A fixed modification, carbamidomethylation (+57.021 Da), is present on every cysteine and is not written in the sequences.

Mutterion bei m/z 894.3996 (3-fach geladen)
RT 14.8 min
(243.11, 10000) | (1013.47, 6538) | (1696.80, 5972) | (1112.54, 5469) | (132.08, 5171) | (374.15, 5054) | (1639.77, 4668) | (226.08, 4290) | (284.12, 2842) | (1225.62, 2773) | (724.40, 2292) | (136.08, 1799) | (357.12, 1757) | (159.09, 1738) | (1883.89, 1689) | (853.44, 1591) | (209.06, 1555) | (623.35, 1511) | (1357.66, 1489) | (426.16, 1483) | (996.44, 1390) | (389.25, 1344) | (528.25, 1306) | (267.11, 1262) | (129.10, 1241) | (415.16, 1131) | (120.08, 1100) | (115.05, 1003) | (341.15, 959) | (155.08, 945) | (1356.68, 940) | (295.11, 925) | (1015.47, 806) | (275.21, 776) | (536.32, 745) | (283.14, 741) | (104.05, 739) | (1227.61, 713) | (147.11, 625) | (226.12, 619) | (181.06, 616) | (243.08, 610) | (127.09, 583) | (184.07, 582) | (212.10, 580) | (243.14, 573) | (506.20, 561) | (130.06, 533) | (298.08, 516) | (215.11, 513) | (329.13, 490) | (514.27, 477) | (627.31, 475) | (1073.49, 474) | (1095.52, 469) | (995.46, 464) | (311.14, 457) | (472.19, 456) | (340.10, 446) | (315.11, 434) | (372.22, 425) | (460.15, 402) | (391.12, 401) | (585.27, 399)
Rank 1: NQMYFDWGPGEMLVCETSFNKK
Probability correct: 0.99
Intensity explained: 79%
Bond coverage: 14 of 21
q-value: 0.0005
Measured neutral mass: 2680.177 Da
Assignments:
104.05 immonium M
120.08 immonium F
127.09 internal GP-CO
129.10 y1-H2O
136.08 immonium Y
147.11 y1
155.08 internal GP
159.09 immonium W
212.10 internal GPG
215.11 a2
226.08 b2-NH3
243.11 b2
267.11 internal MY-CO
275.21 y2
283.14 internal YF-CO
284.12 internal PGE
295.11 internal MY
311.14 internal YF
341.15 internal GPGE
357.12 b3-NH3
372.22 y3-NH3
374.15 b3
389.25 y3
391.12 internal CET
415.16 internal PGEM
426.16 internal YFD
506.20 internal FDWG
528.25 internal PGEML
536.32 y4
623.35 y5
627.31 internal PGEMLV
724.40 y6
853.44 y7
995.46 y8-H2O
996.44 y8-NH3
1013.47 y8
1095.52 y9-NH3
1112.54 y9
1225.62 y10
1639.77 y14
1696.80 y15

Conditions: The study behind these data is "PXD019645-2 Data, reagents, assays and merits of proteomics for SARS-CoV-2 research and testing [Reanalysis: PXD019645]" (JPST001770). For digestion, trypsin was used. Which instrument? Orbitrap Fusion Lumos.